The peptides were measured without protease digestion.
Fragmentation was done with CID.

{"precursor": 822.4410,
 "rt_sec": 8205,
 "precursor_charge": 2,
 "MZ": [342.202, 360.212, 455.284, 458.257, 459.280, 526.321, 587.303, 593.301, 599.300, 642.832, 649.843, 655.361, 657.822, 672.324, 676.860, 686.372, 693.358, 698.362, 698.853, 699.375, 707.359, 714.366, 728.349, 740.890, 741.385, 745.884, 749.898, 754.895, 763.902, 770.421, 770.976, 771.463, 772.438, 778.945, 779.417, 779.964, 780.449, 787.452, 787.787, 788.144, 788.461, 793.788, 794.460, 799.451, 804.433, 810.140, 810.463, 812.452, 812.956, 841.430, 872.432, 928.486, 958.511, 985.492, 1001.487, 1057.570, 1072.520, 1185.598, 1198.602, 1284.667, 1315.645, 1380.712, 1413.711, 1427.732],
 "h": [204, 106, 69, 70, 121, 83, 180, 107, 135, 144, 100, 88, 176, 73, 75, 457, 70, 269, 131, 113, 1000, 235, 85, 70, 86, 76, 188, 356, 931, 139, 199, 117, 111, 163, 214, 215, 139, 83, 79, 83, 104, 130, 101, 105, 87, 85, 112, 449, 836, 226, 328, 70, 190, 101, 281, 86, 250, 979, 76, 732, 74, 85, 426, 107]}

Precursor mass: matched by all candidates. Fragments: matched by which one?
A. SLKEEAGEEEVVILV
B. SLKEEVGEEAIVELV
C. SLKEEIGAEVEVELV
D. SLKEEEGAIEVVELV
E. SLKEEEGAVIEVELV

B, which is SLKEEVGEEAIVELV.

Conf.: 99%
Annotation:
m/z 342.202: y3-H2O
m/z 360.212: y3
m/z 455.284: internal-IVEL
m/z 458.257: b4
m/z 459.280: y4
m/z 587.303: b5
m/z 593.301: b11++
m/z 642.832: b12++
m/z 686.372: b6
m/z 698.362: b13-H2O++
m/z 698.853: b13-NH3++
m/z 707.359: b13++
m/z 754.895: b14-H2O++
m/z 763.902: b14++
m/z 770.421: y14-NH3++
m/z 772.438: y7
m/z 872.432: b8
m/z 958.511: y9
m/z 1001.487: b9
m/z 1057.570: y10
m/z 1072.520: b10
m/z 1185.598: b11
m/z 1284.667: b12
m/z 1315.645: y12
m/z 1413.711: b13